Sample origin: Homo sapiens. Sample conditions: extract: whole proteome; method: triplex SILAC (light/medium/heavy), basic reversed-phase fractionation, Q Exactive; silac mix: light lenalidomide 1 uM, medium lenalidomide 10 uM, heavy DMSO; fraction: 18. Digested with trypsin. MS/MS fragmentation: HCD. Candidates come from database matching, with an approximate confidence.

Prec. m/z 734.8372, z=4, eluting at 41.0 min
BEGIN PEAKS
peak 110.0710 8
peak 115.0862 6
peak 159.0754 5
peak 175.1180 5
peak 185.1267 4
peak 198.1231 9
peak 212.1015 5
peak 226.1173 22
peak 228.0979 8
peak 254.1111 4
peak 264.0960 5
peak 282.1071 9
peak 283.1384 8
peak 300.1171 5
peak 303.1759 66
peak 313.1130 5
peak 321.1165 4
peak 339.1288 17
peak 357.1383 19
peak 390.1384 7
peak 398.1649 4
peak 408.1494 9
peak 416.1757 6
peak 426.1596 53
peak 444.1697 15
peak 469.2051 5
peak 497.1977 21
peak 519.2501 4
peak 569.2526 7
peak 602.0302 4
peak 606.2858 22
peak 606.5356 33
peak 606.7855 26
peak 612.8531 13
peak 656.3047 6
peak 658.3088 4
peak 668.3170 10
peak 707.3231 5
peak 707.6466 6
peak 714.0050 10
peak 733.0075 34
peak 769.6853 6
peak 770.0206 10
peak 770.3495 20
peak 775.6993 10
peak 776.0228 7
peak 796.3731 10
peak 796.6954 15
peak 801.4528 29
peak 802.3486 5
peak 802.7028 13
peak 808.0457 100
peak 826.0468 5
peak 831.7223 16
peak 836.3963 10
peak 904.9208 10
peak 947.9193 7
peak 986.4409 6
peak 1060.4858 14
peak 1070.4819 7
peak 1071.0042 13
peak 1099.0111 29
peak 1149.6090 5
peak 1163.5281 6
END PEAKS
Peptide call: (-17.03)-QSTGSAPQGPAYHGVNRTDEMLHTDQR
How sure: 99%
Elemental formula: C121H186N40O44S; Monoisotopic mass: 2935.3267 Da; Protein match: AT-rich interactive domain-containing protein 1A (ARID1A, O14497); Position in protein: 1512-1538; Organism: Homo sapiens; Observed mass: 2935.320 Da; Order taken from the database: Q1-T3, P10-Y12, G14-L22, T24-D25
Assignments:
BEGIN PEAKS
peak 110.0710 8 <immonium H>
peak 115.0862 6 <unassigned>
peak 159.0754 5 <internal TG>
peak 175.1180 5 <y1+>
peak 185.1267 4 <unassigned>
peak 198.1231 9 <internal PQ-CO>
peak 212.1015 5 <unassigned>
peak 226.1173 22 <internal PQ>
peak 228.0979 8 <unassigned>
peak 254.1111 4 <unassigned>
peak 264.0960 5 <unassigned>
peak 282.1071 9 <b3-H2O+>
peak 283.1384 8 <internal PQG>
peak 300.1171 5 <b3+>
peak 303.1759 66 <y2+>
peak 313.1130 5 <unassigned>
peak 321.1165 4 <unassigned>
peak 339.1288 17 <b4-H2O+>
peak 357.1383 19 <b4+>
peak 390.1384 7 <unassigned>
peak 398.1649 4 <unassigned>
peak 408.1494 9 <unassigned>
peak 416.1757 6 <a5+>
peak 426.1596 53 <b5-H2O+>
peak 444.1697 15 <b5+>
peak 469.2051 5 <unassigned>
peak 497.1977 21 <b6-H2O+>
peak 519.2501 4 <y4+>
peak 569.2526 7 <unassigned>
peak 602.0302 4 <unassigned>
peak 606.2858 22 <unassigned>
peak 606.5356 33 <unassigned>
peak 606.7855 26 <unassigned>
peak 612.8531 13 <unassigned>
peak 656.3047 6 <y5+>
peak 658.3088 4 <unassigned>
peak 668.3170 10 <unassigned>
peak 707.3231 5 <unassigned>
peak 707.6466 6 <unassigned>
peak 714.0050 10 <y18+++>
peak 733.0075 34 <y19+++>
peak 769.6853 6 <unassigned>
peak 770.0206 10 <unassigned>
peak 770.3495 20 <unassigned>
peak 775.6993 10 <y20+++>
peak 776.0228 7 <unassigned>
peak 796.3731 10 <unassigned>
peak 796.6954 15 <unassigned>
peak 801.4528 29 <unassigned>
peak 802.3486 5 <unassigned>
peak 802.7028 13 <unassigned>
peak 808.0457 100 <y21+++>
peak 826.0468 5 <unassigned>
peak 831.7223 16 <y22+++>
peak 836.3963 10 <y14++>
peak 904.9208 10 <y15++>
peak 947.9193 7 <unassigned>
peak 986.4409 6 <unassigned>
peak 1060.4858 14 <unassigned>
peak 1070.4819 7 <unassigned>
peak 1071.0042 13 <unassigned>
peak 1099.0111 29 <y19++>
peak 1149.6090 5 <unassigned>
peak 1163.5281 6 <unassigned>
END PEAKS